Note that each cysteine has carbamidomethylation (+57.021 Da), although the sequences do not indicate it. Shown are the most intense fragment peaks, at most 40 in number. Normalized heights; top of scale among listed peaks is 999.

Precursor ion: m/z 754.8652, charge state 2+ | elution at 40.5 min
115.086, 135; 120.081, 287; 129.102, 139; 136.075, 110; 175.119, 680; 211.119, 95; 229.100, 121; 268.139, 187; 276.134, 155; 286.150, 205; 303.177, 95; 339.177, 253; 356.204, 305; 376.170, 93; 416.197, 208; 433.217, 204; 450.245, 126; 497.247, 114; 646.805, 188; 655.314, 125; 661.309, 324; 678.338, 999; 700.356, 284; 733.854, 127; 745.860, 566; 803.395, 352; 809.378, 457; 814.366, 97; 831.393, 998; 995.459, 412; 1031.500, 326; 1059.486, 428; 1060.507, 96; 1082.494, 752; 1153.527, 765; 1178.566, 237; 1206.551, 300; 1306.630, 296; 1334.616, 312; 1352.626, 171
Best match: AGARASWMPMFQR
Match confidence: 99%
Also possible: none close
Chemical formula: C66H101N21O16S2
Intensity explained: 86%
Backbone bonds with an ion: 9 of 12
Explained peaks: 175.119 = y1, 303.177 = y2, 450.245 = y3, 678.338 = y5, 809.378 = y6, 995.459 = y7, 1082.494 = y8, 1153.527 = y9, 655.314 = y10^2, 356.204 = b4, 700.356 = b7, 831.393 = b8, 416.197 = b8^2, 1059.486 = b10, 1206.551 = b11, 1334.616 = b12, 286.150 = y2-NH3, 433.217 = y3-NH3, 661.309 = y5-NH3, 646.805 = y10-NH3^2, 339.177 = b4-NH3, 497.247 = b6-NH3, 814.366 = b8-NH3, 803.395 = a8, 1178.566 = a11, 745.860 = precursor-H2O^2, 229.100 = MP internal, 276.134 = FQ internal, 376.170 = PMF internal, 120.081 = immonium F

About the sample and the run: Experimental condition: run type: standard. Dissociation method: HCD. Material: synthetic peptides.